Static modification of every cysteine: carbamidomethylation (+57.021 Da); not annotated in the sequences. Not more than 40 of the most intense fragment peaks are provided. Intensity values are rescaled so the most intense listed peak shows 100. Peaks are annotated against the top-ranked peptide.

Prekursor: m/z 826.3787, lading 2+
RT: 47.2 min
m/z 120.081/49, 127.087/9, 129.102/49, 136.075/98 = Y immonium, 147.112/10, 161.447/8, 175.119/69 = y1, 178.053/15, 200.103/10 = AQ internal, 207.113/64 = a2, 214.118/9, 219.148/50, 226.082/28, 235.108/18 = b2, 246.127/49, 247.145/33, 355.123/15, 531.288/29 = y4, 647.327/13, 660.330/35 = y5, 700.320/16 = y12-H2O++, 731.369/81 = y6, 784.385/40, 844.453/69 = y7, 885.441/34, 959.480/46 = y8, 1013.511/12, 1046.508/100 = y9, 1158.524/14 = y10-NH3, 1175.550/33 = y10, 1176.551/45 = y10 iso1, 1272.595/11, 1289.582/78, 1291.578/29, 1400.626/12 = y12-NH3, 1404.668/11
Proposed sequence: YAQNESDIAENLER
Conf.: 99%
Next best: nothing close
Molecular formula: C68H106N20O28
Theoretical neutral mass: 1650.7485 Da
Backbone bonds with an ion: 9 of 13
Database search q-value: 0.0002
Species: Dreissena polymorpha
Measured neutral mass: 1650.743 Da
Order not shown by the fragments: Y1-A2, Q3-N4, N11-E13

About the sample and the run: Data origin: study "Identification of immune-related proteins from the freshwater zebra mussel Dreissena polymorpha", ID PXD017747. Biological source: Dreissena polymorpha. The proteins underwent trypsin digestion. Acquisition was done on Q Exactive HF.